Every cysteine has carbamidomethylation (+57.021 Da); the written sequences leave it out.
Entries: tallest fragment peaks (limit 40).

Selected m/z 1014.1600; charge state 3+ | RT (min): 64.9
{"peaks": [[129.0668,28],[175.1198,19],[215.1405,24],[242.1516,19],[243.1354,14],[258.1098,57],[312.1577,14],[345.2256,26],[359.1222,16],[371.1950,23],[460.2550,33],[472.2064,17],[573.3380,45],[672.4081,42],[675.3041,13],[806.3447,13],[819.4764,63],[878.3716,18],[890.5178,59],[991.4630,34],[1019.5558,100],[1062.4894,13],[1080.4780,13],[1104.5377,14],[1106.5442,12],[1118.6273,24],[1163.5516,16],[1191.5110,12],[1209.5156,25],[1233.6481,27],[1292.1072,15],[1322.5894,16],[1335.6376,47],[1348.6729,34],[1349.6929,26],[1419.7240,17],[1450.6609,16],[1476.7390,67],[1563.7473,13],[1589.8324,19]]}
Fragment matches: 175.1198 is y1 +R, 345.2256 is y3 +AV, 460.2550 is y4 +D, 573.3380 is y5 +I, 672.4081 is y6 +V, 819.4764 is y7 +F, 890.5178 is y8 +A, 1019.5558 is y9 +E, 1118.6273 is y10 +V, 1233.6481 is y11 +D, 1348.6729 is y12 +D, 1419.7240 is y13 +A, 1476.7390 is y14 +G, 1589.8324 is y15 +I, 243.1354 is b2 +EI, 1080.4780 is b9, 1209.5156 is b10 +E, 1322.5894 is b11 +L, 1450.6609 is b12 +Q, 1563.7473 is b13 +I, 312.1577 is b3-18, 675.3041 is b6-18, 806.3447 is b7-18, 1191.5110 is b10-18, 215.1405 is a2, 129.0668 is internal-GA, 242.1516 is internal-LQ, 258.1098 is internal-QE, 359.1222 is internal-GADD, 371.1950 is internal-QEL
Assignment: EISFDTMQQELQIGADDVEAFVIDAVR at M+1 (65%); else EISFDTMQQELQ[Deamidated]IGADDVEAFVIDAVR (25%)
From protein: Eukaryotic translation initiation factor 3 subunit M (EIF3M, Q7L2H7)
Location: 291-317
Precursor neutral mass: 3039.458 Da (M+1 peak)

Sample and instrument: Sample species: Homo sapiens. Proteolysis was carried out with trypsin. The data were collected using HCD fragmentation.